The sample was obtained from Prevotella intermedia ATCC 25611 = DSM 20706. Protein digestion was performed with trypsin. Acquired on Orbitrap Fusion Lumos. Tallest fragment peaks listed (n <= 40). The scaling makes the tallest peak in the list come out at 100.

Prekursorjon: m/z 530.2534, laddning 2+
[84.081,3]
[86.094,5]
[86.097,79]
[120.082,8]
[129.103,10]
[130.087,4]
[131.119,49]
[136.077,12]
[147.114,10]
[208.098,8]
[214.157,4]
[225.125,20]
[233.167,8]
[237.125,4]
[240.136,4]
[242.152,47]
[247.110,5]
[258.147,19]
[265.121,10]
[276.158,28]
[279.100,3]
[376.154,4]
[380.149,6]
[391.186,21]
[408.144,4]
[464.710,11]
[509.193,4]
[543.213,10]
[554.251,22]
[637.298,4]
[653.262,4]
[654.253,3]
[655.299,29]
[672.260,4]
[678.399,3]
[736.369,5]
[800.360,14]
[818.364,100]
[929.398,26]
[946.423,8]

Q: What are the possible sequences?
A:
  LQYTYDEK	confident, 99%

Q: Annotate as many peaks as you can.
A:
147.11 y(1) +K
276.16 y(2) +E
391.19 y(3) +D
554.25 y(4) +Y
655.30 y(5) +T
818.36 y(6) +Y
946.42 y(7) +Q
242.15 b(2) +LQ
129.10 y(1)-H2O
130.09 y(1)-NH3
258.15 y(2)-H2O
800.36 y(6)-H2O
929.40 y(7)-NH3
464.71 y(7)-H2O^2
225.13 b(2)-NH3
214.16 a(2)
237.13 internal-YT-CO
247.11 internal-YT-H2O
265.12 internal-YT
279.10 internal-YD
380.15 internal-TYD
408.14 internal-YDE
509.19 internal-TYDE
543.21 internal-YTYD
84.08 imm K-NH3
86.10 imm L/I
136.08 imm Y

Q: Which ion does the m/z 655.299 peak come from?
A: That's y(5) at m/z 655.299, in other words the last 5 residues (TYDEK), charge 1+.

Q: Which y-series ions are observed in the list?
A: y1, y2, y3, y4, y5, y6 and y7.